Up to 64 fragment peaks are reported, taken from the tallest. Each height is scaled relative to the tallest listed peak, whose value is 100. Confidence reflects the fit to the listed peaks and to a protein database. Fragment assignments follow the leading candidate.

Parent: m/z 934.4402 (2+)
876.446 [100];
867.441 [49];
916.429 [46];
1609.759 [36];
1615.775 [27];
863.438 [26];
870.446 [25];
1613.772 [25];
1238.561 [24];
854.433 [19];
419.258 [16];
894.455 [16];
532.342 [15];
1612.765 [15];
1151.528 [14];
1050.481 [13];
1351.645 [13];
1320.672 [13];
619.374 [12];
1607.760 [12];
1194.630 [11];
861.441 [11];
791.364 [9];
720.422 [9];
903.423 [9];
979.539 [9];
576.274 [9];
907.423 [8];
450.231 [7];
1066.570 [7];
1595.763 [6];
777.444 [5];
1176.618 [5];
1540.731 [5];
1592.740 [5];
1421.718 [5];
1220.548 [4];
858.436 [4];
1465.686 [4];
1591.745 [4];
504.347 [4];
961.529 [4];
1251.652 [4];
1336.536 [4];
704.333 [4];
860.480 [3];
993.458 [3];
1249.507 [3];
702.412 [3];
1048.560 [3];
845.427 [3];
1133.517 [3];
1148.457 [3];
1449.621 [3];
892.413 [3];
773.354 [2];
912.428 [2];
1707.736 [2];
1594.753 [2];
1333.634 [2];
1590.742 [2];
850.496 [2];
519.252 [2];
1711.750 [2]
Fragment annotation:
- 419.258: b1
- 450.231: y4
- 504.347: a2
- 519.252: y5-H3PO4
- 532.342: b2
- 576.274: y6-H3PO4
- 619.374: b3
- 702.412: b4-H2O
- 704.333: y7-H3PO4
- 720.422: b4
- 777.444: b5
- 791.364: y8-H3PO4
- 860.480: b6-H2O
- 892.413: y9-H3PO4
- 961.529: b7-H2O
- 979.539: b7
- 993.458: y10-H3PO4
- 1048.560: b8-H2O
- 1050.481: y11-H3PO4
- 1066.570: b8
- 1148.457: y11
- 1151.528: y12-H3PO4
- 1176.618: b9-H2O
- 1194.630: b9
- 1238.561: y13-H3PO4
- 1249.507: y12
- 1251.652: b10
- 1320.672: b11-H3PO4
- 1336.536: y13
- 1351.645: y14-H3PO4
- 1421.718: b12-H3PO4
- 1449.621: y14
Ranked matches: {"[TMTpro]-NLSTGTTSQGS[Phospho]TSSR": 0.95}
Explained intensity: 34%
Backbone bonds with an ion: 10 of 14
Protein match: Uncharacterized protein (PF3D7_0702500, Q8IC42)
Specificity: one end was not made by the enzyme

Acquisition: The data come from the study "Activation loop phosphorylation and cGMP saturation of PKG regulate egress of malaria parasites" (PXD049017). The material is from Plasmodium falciparum 3D7. Sample conditions: strain: 3D7; material: schizonts; treatment: compound 2 for 2 h then washout for 15 min; extract: phosphopeptides (SMOAC TiO2 and Fe-NTA), high pH reversed-phase fraction; tmt mix: PKG-GFP control, pkg T695A and pkg T695E lines (rapamycin treated), 3 biological x 2 technical replicates; fraction: 4. Cleaved with trypsin. How were the spectra acquired? On Orbitrap Eclipse, using CID.